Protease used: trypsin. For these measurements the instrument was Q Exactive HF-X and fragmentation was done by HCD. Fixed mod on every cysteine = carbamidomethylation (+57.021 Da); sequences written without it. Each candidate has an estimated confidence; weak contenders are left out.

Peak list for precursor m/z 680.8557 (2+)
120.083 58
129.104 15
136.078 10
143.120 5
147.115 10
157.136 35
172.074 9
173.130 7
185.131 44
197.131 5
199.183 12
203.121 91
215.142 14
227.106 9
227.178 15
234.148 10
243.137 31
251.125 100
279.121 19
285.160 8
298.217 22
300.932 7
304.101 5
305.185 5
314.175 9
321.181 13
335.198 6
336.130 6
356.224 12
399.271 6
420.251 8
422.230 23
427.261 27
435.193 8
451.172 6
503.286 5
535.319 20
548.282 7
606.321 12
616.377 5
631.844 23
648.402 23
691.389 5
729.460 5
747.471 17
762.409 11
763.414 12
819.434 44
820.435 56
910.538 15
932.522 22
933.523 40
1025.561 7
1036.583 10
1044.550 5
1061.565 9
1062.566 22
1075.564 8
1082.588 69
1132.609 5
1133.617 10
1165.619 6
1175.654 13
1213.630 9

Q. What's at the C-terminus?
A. The residue is lysine (K).

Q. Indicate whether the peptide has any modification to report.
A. None to report.

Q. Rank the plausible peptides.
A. FMGDYVILSTSK (confidence 0.99)

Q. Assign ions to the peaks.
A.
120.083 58 imm(F)
129.104 15 y1-H2O
136.078 10 imm(Y)
143.120 5 none
147.115 10 y1
157.136 35 none
172.074 9 none
173.130 7 none
185.131 44 none
197.131 5 none
199.183 12 none
203.121 91 none
215.142 14 none
227.106 9 none
227.178 15 none
234.148 10 y2
243.137 31 none
251.125 100 a2
279.121 19 b2
285.160 8 none
298.217 22 none
300.932 7 none
304.101 5 int. MGD
305.185 5 none
314.175 9 none
321.181 13 none
335.198 6 y3
336.130 6 none
356.224 12 none
399.271 6 none
420.251 8 none
422.230 23 y4
427.261 27 none
435.193 8 int. GDYV
451.172 6 b4
503.286 5 none
535.319 20 y5
548.282 7 none
606.321 12 none
616.377 5 none
631.844 23 none
648.402 23 y6
691.389 5 none
729.460 5 y7-H2O
747.471 17 y7
762.409 11 none
763.414 12 none
819.434 44 none
820.435 56 none
910.538 15 y8
932.522 22 none
933.523 40 none
1025.561 7 y9
1036.583 10 none
1044.550 5 none
1061.565 9 none
1062.566 22 none
1075.564 8 none
1082.588 69 y10
1132.609 5 none
1133.617 10 none
1165.619 6 none
1175.654 13 none
1213.630 9 y11
Likely co-fragmented peptide: AILELGGVADVSSK (2+, m/z 679.89): b2 185.131, b3 298.217, y3 321.181, y4 420.251, b4 427.261, y6 606.321, y8 762.409, y9 819.434, y10 932.522, y11 1061.565